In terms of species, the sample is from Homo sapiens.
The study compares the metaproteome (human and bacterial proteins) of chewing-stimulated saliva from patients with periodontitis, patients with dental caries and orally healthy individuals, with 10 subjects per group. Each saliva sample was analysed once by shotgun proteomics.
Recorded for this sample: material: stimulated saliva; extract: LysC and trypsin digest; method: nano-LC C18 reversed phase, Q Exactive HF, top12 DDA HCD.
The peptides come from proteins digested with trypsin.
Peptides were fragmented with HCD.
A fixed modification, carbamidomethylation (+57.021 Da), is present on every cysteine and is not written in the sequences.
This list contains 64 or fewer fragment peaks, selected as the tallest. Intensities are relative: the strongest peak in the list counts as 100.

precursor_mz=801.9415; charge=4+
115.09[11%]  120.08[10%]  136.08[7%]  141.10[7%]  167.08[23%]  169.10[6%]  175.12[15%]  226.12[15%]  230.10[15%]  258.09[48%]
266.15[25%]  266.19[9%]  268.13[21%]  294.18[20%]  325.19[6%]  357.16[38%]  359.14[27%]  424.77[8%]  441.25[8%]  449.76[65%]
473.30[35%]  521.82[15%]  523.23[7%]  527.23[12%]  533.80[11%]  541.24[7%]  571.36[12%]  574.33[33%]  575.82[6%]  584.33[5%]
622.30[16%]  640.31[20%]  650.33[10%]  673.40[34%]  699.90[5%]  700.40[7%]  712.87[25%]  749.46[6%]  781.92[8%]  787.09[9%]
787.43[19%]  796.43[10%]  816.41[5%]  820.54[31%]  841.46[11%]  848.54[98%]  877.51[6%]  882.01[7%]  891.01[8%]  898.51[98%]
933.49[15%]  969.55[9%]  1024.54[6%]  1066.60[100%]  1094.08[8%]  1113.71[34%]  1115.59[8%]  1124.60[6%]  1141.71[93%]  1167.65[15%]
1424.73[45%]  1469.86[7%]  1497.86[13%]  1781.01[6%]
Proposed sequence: PVIRVPSVPPVPCVPSVPCTPAPQVGTQIR
Confidence: 0.99
Modifications: only the fixed ones | Molecular formula: C143H238N40O39S2 | Calculated mass: 3203.7311 Da | Matched intensity: 83% | Backbone bonds with an ion: 14 of 29 | Protein: Keratin, type I cuticular Ha6 (KRT36, O76013) | Protein positions: 415-444 | Precursor neutral mass: 3203.737 Da
Peak annotations:
115.09[11%][n/a]  120.08[10%][n/a]  136.08[7%][n/a]  141.10[7%][int PA-CO]  167.08[23%][n/a]  169.10[6%][int PA]  175.12[15%][y1]  226.12[15%][int PQ]  230.10[15%][int PC-CO]  258.09[48%][int PC]
266.15[25%][int PAP]  266.19[9%][n/a]  268.13[21%][n/a]  294.18[20%][int VPP]  325.19[6%][int PQV]  357.16[38%][int VPC]  359.14[27%][int PCT]  424.77[8%][b8++]  441.25[8%][y8-NH3++]  449.76[65%][y8++]
473.30[35%][b9++]  521.82[15%][b10++]  523.23[7%][n/a]  527.23[12%][int PCTPA]  533.80[11%][y10++]  541.24[7%][int PCVPS]  571.36[12%][b11++]  574.33[33%][y5]  575.82[6%][n/a]  584.33[5%][y11++]
622.30[16%][n/a]  640.31[20%][int PCVPSV]  650.33[10%][int PPVPCV]  673.40[34%][y6]  699.90[5%][b13++]  700.40[7%][b13++ iso1]  712.87[25%][y13++]  749.46[6%][n/a]  781.92[8%][n/a]  787.09[9%][n/a]
787.43[19%][n/a]  796.43[10%][n/a]  816.41[5%][n/a]  820.54[31%][a8]  841.46[11%][n/a]  848.54[98%][b8]  877.51[6%][n/a]  882.01[7%][b17-H2O++]  891.01[8%][b17++]  898.51[98%][y8]
933.49[15%][n/a]  969.55[9%][y9]  1024.54[6%][n/a]  1066.60[100%][y10]  1094.08[8%][n/a]  1113.71[34%][a11]  1115.59[8%][n/a]  1124.60[6%][n/a]  1141.71[93%][b11]  1167.65[15%][y11]
1424.73[45%][y13]  1469.86[7%][a14]  1497.86[13%][b14]  1781.01[6%][b17]